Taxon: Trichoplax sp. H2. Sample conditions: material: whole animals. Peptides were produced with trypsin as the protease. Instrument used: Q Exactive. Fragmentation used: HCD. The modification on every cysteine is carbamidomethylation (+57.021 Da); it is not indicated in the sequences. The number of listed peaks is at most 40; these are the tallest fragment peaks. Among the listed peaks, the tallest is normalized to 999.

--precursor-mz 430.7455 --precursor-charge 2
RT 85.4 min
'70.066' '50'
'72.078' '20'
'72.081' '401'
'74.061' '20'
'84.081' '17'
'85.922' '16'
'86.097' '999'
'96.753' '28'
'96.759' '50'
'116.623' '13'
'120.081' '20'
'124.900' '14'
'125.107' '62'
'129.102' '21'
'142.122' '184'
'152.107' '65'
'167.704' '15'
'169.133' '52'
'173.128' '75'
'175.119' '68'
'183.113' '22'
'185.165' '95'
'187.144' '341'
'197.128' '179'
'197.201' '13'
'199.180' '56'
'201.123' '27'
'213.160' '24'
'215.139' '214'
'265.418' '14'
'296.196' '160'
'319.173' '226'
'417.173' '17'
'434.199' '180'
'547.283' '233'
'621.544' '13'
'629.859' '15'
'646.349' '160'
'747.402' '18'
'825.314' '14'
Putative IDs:
#1 LTVIDGSR: 99%
Elemental formula: C36H65N11O13
Theoretical neutral mass: 859.4763 Da
Mass error: +0.1 ppm
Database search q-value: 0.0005
Fragment annotation: L/I immonium = 86.097; V immonium = 72.081; a2 = 187.144; y5 = 547.283; y3 = 319.173; b2 = 215.139; y4 = 434.199; b2-H2O = 197.128; b3-H2O = 296.196; y6 = 646.349; VI-CO internal = 185.165; TV-CO internal = 173.128; y1 = 175.119; TV internal = 201.123; VI internal = 213.160; TV-H2O internal = 183.113; T immonium = 74.061; y7 = 747.402; y4-NH3 = 417.173